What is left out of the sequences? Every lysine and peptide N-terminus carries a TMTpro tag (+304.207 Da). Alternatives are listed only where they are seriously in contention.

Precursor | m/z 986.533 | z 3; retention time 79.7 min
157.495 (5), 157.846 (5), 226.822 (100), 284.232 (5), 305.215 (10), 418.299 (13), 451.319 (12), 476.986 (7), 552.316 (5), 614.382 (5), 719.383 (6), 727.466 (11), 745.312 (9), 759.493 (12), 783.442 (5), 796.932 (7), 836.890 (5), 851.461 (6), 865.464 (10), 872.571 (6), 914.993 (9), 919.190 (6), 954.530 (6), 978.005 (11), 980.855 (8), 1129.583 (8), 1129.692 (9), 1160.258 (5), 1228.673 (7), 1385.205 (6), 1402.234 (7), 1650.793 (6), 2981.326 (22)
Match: ILEVLQEPDNHHVSAEDLYK
Conf.: secure, 99%
Molecular formula: C120[13C]14H211N29[15N]4O41 | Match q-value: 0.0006 | Observed mass: 2956.577 Da | Residues whose order the peaks leave open: L2-V4, Q6-H11, S14-D17
Peaks accounted for:
418.30: b1+
759.49: b4+
451.32: y1+
727.47: y3+
305.22: tag ion
865.46: b12++
914.99: b13++
980.86: p-NH3+++
1228.67: y8+
796.93: b11++
872.57: b5+
614.38: y2+

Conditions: Protease used: trypsin. Tandem mass spectra were obtained on Orbitrap Fusion Lumos.